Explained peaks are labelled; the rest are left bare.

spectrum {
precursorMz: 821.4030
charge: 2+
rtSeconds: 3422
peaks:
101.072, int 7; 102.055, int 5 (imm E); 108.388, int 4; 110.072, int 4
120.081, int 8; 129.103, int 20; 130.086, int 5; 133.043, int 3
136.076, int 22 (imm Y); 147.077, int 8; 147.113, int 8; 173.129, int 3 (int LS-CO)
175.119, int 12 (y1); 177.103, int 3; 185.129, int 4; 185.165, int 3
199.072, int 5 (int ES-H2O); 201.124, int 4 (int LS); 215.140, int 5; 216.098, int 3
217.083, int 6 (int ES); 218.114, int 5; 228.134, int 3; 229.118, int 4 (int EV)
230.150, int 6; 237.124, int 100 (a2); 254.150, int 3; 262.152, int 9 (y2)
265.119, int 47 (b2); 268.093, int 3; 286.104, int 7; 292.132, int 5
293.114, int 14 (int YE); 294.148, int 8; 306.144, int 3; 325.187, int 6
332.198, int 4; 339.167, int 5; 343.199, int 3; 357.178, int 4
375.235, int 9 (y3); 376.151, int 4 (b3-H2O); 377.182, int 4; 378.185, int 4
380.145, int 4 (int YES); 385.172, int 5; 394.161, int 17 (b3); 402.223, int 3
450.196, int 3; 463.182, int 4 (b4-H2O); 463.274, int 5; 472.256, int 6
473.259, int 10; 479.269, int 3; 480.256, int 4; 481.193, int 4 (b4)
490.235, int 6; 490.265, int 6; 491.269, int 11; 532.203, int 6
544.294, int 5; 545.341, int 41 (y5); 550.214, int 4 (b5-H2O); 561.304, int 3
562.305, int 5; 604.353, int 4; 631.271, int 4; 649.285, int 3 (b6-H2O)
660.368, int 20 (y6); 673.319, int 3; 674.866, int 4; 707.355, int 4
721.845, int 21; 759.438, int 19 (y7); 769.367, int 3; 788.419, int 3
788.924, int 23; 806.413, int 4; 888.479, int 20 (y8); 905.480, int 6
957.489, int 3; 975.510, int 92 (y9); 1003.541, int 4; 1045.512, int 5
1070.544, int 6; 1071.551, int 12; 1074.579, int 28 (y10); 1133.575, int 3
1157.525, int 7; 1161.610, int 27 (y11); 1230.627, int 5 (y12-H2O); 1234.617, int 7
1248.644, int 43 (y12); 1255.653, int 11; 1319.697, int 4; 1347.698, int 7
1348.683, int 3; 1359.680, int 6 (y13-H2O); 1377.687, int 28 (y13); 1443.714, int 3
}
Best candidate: TYESSVSEVDGLLSR
Confidence in the match: 0.99
Lower-ranked matches: nothing close
Modified residues: none | Theoretical neutral mass: 1640.7893 Da | Precursor error: +1.3 ppm | Share of listed intensity explained: 61% | Backbone bonds with an ion: 12 of 14 | Specificity: one end was not made by the enzyme | Order taken from the database: T1-Y2, G11-L12

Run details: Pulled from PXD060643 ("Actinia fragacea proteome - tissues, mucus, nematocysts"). The sample was taken from Actinia fragacea. Sample conditions: extract: SDT buffer protein extract, trypsin digest. The proteins were cleaved with trypsin. Setup: Q Exactive HF, HCD.